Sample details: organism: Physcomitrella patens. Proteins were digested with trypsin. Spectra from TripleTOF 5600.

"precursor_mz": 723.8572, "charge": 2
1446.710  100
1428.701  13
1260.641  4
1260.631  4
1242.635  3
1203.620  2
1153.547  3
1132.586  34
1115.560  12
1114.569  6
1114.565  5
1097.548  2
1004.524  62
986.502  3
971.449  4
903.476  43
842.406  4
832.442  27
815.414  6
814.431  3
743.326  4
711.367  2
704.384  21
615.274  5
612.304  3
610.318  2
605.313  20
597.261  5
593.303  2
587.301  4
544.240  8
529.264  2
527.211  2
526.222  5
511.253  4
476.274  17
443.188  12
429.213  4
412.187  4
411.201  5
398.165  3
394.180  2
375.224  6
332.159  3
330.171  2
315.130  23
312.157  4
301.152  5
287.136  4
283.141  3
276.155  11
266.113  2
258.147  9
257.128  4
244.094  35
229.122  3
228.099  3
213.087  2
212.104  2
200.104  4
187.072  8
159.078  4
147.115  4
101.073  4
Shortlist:
  [-17.0265]-QDQLFEQVTVEK (80%)
  [-17.0265]-QDQLFQEVTVEK (10%)
Fragment assignments, taking the likeliest candidate: 147.12 [y1]; 258.15 [y2-H2O]; 276.16 [y2]; 375.22 [y3]; 476.27 [y4]; 597.26 [b5-H2O]; 615.27 [b5]; 814.43 [y7-H2O]; 815.41 [y7-NH3]; 832.44 [y7]; 971.45 [b8]; 1153.55 [b10-H2O]; 1203.62 [y10-NH3]; 1446.71 [p]